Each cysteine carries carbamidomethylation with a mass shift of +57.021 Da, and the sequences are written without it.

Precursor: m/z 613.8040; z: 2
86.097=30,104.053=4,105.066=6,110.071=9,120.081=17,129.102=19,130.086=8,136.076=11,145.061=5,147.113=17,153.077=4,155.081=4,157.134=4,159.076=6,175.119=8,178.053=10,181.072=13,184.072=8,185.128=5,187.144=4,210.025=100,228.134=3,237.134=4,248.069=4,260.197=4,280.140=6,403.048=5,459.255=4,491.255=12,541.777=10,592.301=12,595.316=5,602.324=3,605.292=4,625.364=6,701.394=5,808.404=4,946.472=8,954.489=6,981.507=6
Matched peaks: 147.113: y1 +K, 260.197: y2 +L, 625.364: y5 +HEV, 954.489: y8 +DDV, 541.777: y10(2+) +GA, 145.061: b1 +(+43.01)-T, 129.102: y1-H2O, 130.086: y1-NH3, 184.072: b2-H2O, 605.292: parent-NH3(2+), 86.097: immonium L/I, 110.071: immonium H
Likeliest peptide: (+43.01)-TGADDVHEVLK (0.90)
PTMs: carbamylation on the N-terminus | Elemental formula: C51H83N15O20 | Calculated mass: 1225.5939 Da | Precursor mass error: -0.4 ppm | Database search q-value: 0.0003 | Source protein: Transgelin (NEMVEDRAFT_v1g161196, A7RPC0) | Residues: 47-57

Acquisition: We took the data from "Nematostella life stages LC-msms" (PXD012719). The origin of the sample is Nematostella vectensis. Digestion protease: trypsin. For these measurements the instrument was Q Exactive and fragmentation was done by HCD.